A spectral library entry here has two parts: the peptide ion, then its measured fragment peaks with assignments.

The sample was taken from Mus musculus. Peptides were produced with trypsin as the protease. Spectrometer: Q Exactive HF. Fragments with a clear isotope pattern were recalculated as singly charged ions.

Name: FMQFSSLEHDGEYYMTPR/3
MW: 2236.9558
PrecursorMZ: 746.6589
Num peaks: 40
171.113 34
175.119 14 y1
185.165 32
191.118 11
203.118 67
213.160 22
242.150 31
251.121 73 a2
272.172 11 y2
279.116 13 b2
334.140 16
377.214 24
407.174 9 b3
504.258 17 y4
648.622 16
667.325 23 y5
733.796 8
761.452 46
830.388 25 y6
840.495 14
868.888 11
876.478 48
927.528 14
989.564 29
1016.446 21 y8
1104.589 61
1131.480 37 y9
1251.657 38
1268.538 53 y10
1322.695 16
1544.758 10
1684.730 55 y14
1752.790 64
1823.830 8
1831.795 93 y15
1910.852 17
1941.839 9 y16-H2O
1942.835 100 y16-NH3
1959.855 39 y16
2023.943 38
Assignment confidence: 99%

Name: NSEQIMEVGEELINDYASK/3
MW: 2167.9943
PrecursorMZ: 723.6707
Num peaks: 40
147.112 10 y1
159.076 4 AS internal
175.119 4
187.071 20 GE internal
202.082 11 b2
234.145 20 y2
258.108 4 EQ internal
259.092 4 EE internal
261.090 10 ME internal
305.182 20 y3
313.114 7 b3-H2O
316.114 12 GEE internal
331.125 11 b3
343.162 9 IND internal
393.139 4 NDY internal
431.192 5
441.171 3 b4-H2O
442.156 6 b4-NH3
459.183 18 b4
468.245 19 y4
503.177 8
544.274 4 a5
572.267 27 b5
583.272 7 y5
689.357 31
697.314 88 y6
708.281 4
739.293 4
810.399 100 y7
818.403 10
832.349 31 b7
889.435 24
923.481 37 y8
931.415 5 b8
1052.528 20 y9
1181.559 5 y10
1238.587 21 y11
1239.606 5
1246.536 4
2018.266 5
Assignment confidence: 99%

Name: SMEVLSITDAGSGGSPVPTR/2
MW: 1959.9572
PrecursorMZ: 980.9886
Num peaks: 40
143.081 9
175.119 3 y1
191.085 11 a2
201.123 2 LS internal
219.080 14 b2
276.155 3
301.128 3
348.122 32 b3
373.220 25 y3
419.196 3 a4
447.190 20 b4
530.228 7
542.264 2 b5-H2O
560.274 4 b5
569.341 7 y5
629.295 18 b6-H2O
647.304 2 b6
656.373 2 y6
658.347 4
730.353 2
770.414 16 y8
773.375 2
776.393 2
794.858 3
914.469 20 y10
922.821 2
971.954 2
985.506 29 y11
1009.813 2
1027.245 2
1100.536 26 y12
1142.843 2
1201.580 100 y13
1255.546 2
1314.664 18 y14
1384.701 2
1401.697 78 y15
1428.514 2
1514.782 21 y16
1960.907 76
Assignment confidence: 99%

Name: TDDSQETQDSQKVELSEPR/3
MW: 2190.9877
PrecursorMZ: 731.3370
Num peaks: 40
171.076 20
175.119 4 y1
189.087 23 a2
199.071 3 b2-H2O
203.066 6 DS internal
216.098 5 SQ internal
217.082 34 b2
230.113 5 TQ internal
240.134 4
255.145 4 y2-NH3
272.171 62 y2
314.098 9 b3-H2O
332.109 24 b3
401.131 5 b4-H2O
419.141 11 b4
488.247 14 y4
529.190 4 b5-H2O
586.816 4 y10++
601.333 16 y5
644.331 14 y11++
651.307 25
676.236 3 b6
708.360 7 y12++
829.443 34 y7
931.953 19
957.537 12 y8
980.452 3
1172.625 7 y10
1287.645 4 y11
1398.689 13 y12-NH3
1416.700 19
1461.642 21
1516.760 89 y13
1627.791 24 y14-H2O
1645.803 100 y14
1756.837 41 y15-NH3
1773.861 27 y15
1860.896 46 y16
1975.922 90 y17
2090.954 13 y18
Assignment confidence: 99%